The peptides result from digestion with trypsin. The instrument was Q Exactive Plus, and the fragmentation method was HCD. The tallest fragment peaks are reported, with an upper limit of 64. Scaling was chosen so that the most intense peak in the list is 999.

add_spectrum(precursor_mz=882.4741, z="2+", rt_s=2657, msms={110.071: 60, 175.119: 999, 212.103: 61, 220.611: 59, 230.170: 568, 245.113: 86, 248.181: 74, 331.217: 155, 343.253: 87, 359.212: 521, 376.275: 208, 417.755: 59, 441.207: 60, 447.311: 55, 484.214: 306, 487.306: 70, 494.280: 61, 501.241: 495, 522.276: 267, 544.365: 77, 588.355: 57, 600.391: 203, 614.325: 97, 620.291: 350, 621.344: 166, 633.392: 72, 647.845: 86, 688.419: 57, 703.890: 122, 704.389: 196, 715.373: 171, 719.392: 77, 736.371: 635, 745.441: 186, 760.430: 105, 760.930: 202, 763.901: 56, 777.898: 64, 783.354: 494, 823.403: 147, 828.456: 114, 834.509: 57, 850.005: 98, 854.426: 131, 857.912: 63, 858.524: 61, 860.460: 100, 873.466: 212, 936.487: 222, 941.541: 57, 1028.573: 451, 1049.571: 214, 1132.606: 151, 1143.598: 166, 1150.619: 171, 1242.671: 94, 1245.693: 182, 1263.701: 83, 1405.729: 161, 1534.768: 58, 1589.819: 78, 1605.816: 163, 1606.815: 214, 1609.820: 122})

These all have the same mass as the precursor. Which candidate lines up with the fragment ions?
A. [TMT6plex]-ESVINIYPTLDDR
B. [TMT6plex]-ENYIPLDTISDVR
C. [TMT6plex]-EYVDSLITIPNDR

It is C, [TMT6plex]-EYVDSLITIPNDR. Matched b and y ion counts: 4 for A, 4 for B and 20 for C.

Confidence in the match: 99%
Interpreted peaks: 175.119 y1, 212.103 int(PN), 230.170 whole tag, 331.217 a1, 359.212 b1, 484.214 y4-NH3, 494.280 a2, 501.241 y4, 522.276 b2, 614.325 y5, 621.344 b3, 715.373 y6, 736.371 b4, 823.403 b5, 828.456 y7, 873.466 p-H2O++, 936.487 b6, 941.541 y8, 1028.573 y9, 1049.571 b7, 1132.606 b8-H2O, 1143.598 y10, 1150.619 b8, 1242.671 y11, 1245.693 b9-H2O, 1263.701 b9, 1405.729 y12, 1589.819 b12